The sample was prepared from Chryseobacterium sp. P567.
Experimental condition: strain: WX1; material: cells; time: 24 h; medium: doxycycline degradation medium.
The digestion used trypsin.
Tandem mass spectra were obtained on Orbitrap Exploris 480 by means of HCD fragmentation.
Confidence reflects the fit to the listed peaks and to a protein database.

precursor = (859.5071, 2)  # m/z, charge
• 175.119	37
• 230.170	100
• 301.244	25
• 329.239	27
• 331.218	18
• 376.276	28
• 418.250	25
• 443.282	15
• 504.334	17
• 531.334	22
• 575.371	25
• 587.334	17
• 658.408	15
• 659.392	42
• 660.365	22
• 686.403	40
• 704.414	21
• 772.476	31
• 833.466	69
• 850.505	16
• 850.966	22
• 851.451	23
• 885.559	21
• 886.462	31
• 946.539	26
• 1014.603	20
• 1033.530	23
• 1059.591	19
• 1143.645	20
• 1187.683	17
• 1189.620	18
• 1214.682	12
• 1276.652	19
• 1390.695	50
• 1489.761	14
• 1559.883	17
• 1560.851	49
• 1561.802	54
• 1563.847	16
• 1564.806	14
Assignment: [+229.1629]-TSIQLLEEAQK[+229.1629] (confident, 99%)
Mods: a TMT 6/10/11-plex tag on the N-terminus and a TMT 6/10/11-plex tag on K11
Calculated mass: 1717.0027 Da
Precursor mass error: -1.8 ppm
Intensity explained: 46%
Cleavages seen: 10 of 10
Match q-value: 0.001
Protein: Lon protease (lon, A0AAD0YWX3)
Residues: 65-75
Precursor neutral mass: 1717.000 Da
Stretches of unproven order: none
Peak labels:
230.170: intact tag
331.218: b1
376.276: y1
418.250: b2
504.334: y2
531.334: b3
575.371: y3
659.392: b4
686.403: y4-18
704.414: y4
772.476: b5
850.505: precursor-18^2
885.559: b6
946.539: y6
1014.603: b7
1143.645: b8
1187.683: y8
1214.682: b9